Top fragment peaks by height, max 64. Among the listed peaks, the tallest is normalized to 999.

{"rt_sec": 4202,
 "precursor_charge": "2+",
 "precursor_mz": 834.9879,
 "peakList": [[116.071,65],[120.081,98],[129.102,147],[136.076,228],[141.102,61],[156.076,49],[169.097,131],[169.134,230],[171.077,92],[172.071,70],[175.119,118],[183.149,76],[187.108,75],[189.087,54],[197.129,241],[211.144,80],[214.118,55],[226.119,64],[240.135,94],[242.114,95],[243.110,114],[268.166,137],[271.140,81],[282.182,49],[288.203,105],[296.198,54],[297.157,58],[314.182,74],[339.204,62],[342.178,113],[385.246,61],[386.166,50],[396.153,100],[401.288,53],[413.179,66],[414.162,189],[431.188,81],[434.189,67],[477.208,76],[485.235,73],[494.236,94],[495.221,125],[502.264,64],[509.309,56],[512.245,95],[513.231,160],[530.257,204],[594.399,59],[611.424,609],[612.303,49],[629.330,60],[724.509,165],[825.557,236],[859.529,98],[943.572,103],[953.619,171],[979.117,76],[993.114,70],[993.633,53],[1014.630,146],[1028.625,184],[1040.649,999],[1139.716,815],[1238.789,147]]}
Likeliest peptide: STAGNVVSQTIPLILR, very high, 99%
Mods: none
Formula: C73H129N21O23
Error: +2.5 ppm
Matched intensity: 64%
Bond coverage: 11 of 15
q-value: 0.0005
Protein's organism: Hermetia illucens
Explained peaks: VS-H2O internal 169.097; b(2)-H2O 171.077; GN internal 172.071; y(1) 175.119; IP-CO internal 183.149; VS internal 187.108; b(2) 189.087; IP internal 211.144; NV internal 214.118; b(3)-H2O 242.114; AGN internal 243.110; GNV internal 271.140; y(2) 288.203; AGNV internal 342.178; y(3) 401.288; b(5)-H2O 413.179; b(5)-NH3 414.162; b(5) 431.188; a(6) 502.264; b(6)-H2O 512.245; b(6)-NH3 513.231; b(6) 530.257; y(5)-NH3 594.399; y(5) 611.424; b(7)-NH3 612.303; b(7) 629.330; y(6) 724.509; y(7) 825.557; y(8) 953.619; y(9) 1040.649; y(10) 1139.716; y(11) 1238.789

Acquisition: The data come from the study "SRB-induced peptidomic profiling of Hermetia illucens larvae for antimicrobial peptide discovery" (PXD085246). The biological source of the sample is Hermetia illucens. Recorded for this sample: material: whole larvae; time: fifth-instar larvae, 24 h after challenge; treatment: untreated control; extract: 8 M urea lysate, ultrafiltration filtrate (peptides). Measurement was carried out with no protease digestion. Setup: Q Exactive HF-X, HCD.